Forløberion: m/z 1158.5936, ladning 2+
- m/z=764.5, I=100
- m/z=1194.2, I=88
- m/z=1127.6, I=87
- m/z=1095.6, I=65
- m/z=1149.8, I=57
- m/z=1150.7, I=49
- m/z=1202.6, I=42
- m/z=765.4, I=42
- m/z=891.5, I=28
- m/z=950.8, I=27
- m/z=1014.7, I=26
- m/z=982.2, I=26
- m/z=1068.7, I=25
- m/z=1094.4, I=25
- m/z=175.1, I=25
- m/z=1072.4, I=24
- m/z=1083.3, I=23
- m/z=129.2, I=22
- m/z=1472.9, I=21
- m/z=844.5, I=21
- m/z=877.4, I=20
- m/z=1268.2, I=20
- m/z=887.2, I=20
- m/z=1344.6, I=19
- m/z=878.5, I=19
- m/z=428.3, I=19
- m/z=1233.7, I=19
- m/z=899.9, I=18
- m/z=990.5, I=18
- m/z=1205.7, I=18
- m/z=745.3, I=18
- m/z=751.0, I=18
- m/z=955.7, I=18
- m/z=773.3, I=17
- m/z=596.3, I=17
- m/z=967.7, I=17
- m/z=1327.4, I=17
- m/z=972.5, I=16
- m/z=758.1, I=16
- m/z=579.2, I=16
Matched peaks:
m/z 175.1: y1 +R
m/z 428.3: y4 +PVG
m/z 596.3: y6 +PA
m/z 764.5: y8 +PA
m/z 877.4: y9 +L
m/z 1014.7: y10 +H
m/z 1344.6: y14
m/z 1472.9: y15 +Q
m/z 950.8: y19^2
m/z 745.3: b7
m/z 844.5: b8 +V
m/z 972.5: b9 +Q
m/z 1068.7: y11-NH3
m/z 1127.6: b11-NH3
m/z 1149.8: precursor-H2O^2
m/z 765.4: y8 13C
Leading candidate: SPTMEQAVQTASAHLPAPAPVGR
Est. probability: 0.90
Chemical formula: C99H162N30O32S
Monoisotopic mass: 2315.1692 Da
Error: +1.5 ppm
Bonds covered: 10 of 22
Protein: Protein LSM14 homolog A (Lsm14a, Q8K2F8)
Location: 192-214
Observed mass: 2315.173 Da

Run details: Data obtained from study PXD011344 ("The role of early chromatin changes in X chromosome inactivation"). The sample comes from Mus musculus. Experimental condition: strain: TX1072 female embryonic stem cell line or derived clone; material: embryonic stem cell nuclear extract; extract: anti-FLAG immunoprecipitation, on-bead digest. Proteins were cut into peptides with trypsin. MS instrument: Orbitrap Fusion | fragmentation: HCD. Fragment m/z values are accurate only to about 0.5.